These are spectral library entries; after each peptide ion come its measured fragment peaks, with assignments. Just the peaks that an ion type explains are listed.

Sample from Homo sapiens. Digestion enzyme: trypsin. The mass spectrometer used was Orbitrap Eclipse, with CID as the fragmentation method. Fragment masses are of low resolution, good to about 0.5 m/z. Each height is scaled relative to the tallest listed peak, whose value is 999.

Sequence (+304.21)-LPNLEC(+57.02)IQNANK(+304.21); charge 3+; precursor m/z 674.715
```text
434.29=85 y1-NH3
451.39=735 y1
452.36=208 y1 M+1
516.47=171 b6++
565.41=447 y2
566.36=146 y2 M+1
573.10=287 b7++
629.22=586 b3
636.50=266 y3
637.68=136 y3 M+1
729.78=999 b10++
742.50=80 b4
861.48=72 y5-NH3
1031.64=74 b6
1144.66=84 b7
```
Match confidence: almost certain

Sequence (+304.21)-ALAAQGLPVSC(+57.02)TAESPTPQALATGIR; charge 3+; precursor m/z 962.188
```text
446.31=114 y4
463.84=59 y9++
489.34=53 b2
517.30=140 y5
560.44=73 b3
606.58=199 y12++
630.47=88 y6
631.42=117 b4
701.51=83 y7
759.52=106 b5
764.18=248 b13-H2O++
816.44=107 b6
817.56=54 b6 M+1
880.82=151 y17++ or b15++
909.57=67 y9-NH3
926.59=273 y9
927.60=172 y9 M+1
929.62=999 b7 or b16++
1124.72=763 y11
1125.72=772 b9
1126.72=326 b9 M+1
1163.09=75 y23++
1211.76=424 y12
1270.87=81 b23++
1340.69=103 y13
1673.93=90 b14
1674.86=111 b14 M+1
1760.87=67 b15
1761.92=89 b15 M+1
```
Match confidence: almost certain

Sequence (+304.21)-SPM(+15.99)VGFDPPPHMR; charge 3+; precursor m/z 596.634
```text
319.04=124 y5++ or b3++
367.94=999 y6++
396.95=199 b5++
540.30=104 y4
541.25=24 y4 M+1
636.35=89 b3
637.38=101 y5
638.35=40 y5 M+1
734.42=315 y6
792.50=63 b5
849.54=28 y7
1054.62=254 b7
```
Match confidence: highly likely
Could also be: (+304.21)-SPM(+15.99)VGFDPHPPMR, less likely

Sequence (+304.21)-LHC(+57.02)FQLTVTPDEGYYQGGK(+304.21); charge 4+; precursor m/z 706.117
```text
428.99=133 y5++
451.43=110 y1
508.43=310 y2
509.41=66 y2 M+1
552.55=89 b6++
565.43=856 y3
566.40=201 y3 M+1
676.45=81 y4-NH3
677.39=29 y4-NH3 M+1
693.65=284 y4
856.58=56 y5
901.96=175 b13++
983.82=999 b14++
1065.36=276 b15++
```
Match confidence: almost certain